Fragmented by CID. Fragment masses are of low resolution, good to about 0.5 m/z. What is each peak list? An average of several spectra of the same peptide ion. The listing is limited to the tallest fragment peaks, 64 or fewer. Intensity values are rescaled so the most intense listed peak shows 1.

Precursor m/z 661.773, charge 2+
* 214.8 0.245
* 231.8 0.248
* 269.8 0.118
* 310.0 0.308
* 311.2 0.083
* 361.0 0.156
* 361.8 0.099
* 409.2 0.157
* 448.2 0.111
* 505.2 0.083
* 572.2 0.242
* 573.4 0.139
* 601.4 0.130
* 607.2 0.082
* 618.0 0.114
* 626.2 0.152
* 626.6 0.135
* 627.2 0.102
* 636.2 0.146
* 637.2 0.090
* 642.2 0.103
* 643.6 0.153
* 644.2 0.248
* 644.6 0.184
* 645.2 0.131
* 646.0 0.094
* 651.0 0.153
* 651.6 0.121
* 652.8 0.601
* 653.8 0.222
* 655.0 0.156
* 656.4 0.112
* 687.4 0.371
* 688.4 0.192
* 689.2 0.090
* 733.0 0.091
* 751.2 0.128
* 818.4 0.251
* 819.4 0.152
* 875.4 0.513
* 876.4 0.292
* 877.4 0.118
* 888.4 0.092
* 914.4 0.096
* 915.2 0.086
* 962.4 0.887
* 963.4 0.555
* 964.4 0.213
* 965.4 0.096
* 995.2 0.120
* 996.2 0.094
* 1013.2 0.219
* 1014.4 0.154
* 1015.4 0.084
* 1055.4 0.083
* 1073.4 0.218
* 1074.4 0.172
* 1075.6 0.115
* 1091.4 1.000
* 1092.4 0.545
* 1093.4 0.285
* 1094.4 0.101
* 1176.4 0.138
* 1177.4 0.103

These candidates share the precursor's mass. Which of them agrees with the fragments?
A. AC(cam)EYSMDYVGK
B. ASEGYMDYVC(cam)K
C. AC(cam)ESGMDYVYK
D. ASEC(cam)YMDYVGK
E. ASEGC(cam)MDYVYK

(C)

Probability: 99%
Labelled peaks: 310.0 is y(2) | 409.2 is y(3) | 572.2 is y(4) | 687.4 is y(5) | 818.4 is y(6) | 875.4 is y(7) | 962.4 is y(8) | 1091.4 is y(9) | 626.2 is y(10)++ | 361.0 is b(3) | 448.2 is b(4) | 505.2 is b(5) | 636.2 is b(6) | 751.2 is b(7) | 914.4 is b(8) | 1013.2 is b(9) | 1176.4 is b(10) | 1073.4 is y(9)-H2O | 995.2 is b(9)-H2O | 652.8 is precursor-H2O++ | 688.4 is y(5) isotope | 819.4 is y(6) isotope | 876.4 is y(7) isotope | 963.4 is y(8) isotope | 996.2 is b(9)-H2O isotope | 1074.4 is y(9)-H2O isotope | 1092.4 is y(9) isotope | 1177.4 is b(10) isotope